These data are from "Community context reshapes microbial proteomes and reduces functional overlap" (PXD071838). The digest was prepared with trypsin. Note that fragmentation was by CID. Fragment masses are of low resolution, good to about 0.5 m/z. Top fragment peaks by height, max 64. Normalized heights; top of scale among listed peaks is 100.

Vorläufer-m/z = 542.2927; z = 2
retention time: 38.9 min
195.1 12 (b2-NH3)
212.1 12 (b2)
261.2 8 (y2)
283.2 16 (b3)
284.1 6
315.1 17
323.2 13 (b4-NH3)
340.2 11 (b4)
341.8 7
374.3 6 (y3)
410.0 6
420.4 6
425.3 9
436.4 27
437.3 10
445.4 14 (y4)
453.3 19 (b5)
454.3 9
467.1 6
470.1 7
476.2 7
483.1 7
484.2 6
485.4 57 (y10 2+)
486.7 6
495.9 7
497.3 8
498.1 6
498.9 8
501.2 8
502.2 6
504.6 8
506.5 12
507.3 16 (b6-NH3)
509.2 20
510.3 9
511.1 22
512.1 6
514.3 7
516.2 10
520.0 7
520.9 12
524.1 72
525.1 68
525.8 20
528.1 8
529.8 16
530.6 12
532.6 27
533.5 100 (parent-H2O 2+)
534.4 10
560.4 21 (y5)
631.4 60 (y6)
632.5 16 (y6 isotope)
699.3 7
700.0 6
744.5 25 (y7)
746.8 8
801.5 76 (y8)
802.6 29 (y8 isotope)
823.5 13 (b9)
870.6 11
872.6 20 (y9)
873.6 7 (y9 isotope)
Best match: NPAGIADALNK
Reliability: 99%
Chemical formula: C46H78N14O16
Theoretical neutral mass: 1082.5720 Da
Error: -1.1 ppm
Share of listed intensity explained: 50%
Bond coverage: 9 of 10
Order not shown by the fragments: N10-K11